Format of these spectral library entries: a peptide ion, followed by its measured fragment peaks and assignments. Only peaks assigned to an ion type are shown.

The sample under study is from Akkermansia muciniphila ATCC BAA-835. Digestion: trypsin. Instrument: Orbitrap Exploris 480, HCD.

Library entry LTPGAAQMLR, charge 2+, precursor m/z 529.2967
101.071|37 [Q immonium]  104.053|37 [M immonium]
115.087|84 [int. AA-CO]  127.086|30 [int. PG-CO]
143.081|43 [int. AA]  155.081|80 [int. PG]
175.119|118 [y1]  187.144|112 [a2]
200.103|16 [int. AQ]  215.140|71 [b2]
226.119|56 [int. PGA]  284.196|14 [a3]
297.156|32 [int. PGAA]  419.243|59 [y3]
422.229|999 [y8²⁺]  472.753|27 [y9²⁺]
520.285|26 [precursor-H2O²⁺]  547.301|82 [y4]
618.340|132 [y5]  689.376|124 [y6]
746.398|401 [y7]  843.451|423 [y8]
Posterior probability: 99%

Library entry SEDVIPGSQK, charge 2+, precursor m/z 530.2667
101.071|20 [Q immonium]  102.055|21 [E immonium]
129.102|93 [y1-H2O]  130.086|14 [y1-NH3]
147.113|29 [y1]  155.082|16 [int. PG]
187.108|53 [int. DV-CO]  189.087|288 [a2]
199.071|10 [b2-H2O]  215.103|26 [int. DV]
217.082|214 [b2]  242.113|17 [int. PGS]
245.077|21 [int. ED]  257.159|11 [y2-H2O]
258.144|22 [y2-NH3]  275.172|28 [y2]
314.098|23 [b3-H2O]  328.187|11 [int. DVI]
332.109|425 [b3]  344.144|15 [int. EDV]
362.204|42 [y3]  370.173|68 [int. PGSQ]
403.182|143 [a4]  413.163|20 [b4-H2O]
419.225|43 [y4]  431.177|148 [b4]
498.266|90 [y5-H2O]  499.255|35 [y5-NH3]
516.277|999 [y5]  544.260|12 [b5]
611.354|24 [y6-H2O]  629.362|249 [y6]
728.435|75 [y7]  843.458|232 [y8]
Posterior probability: 90%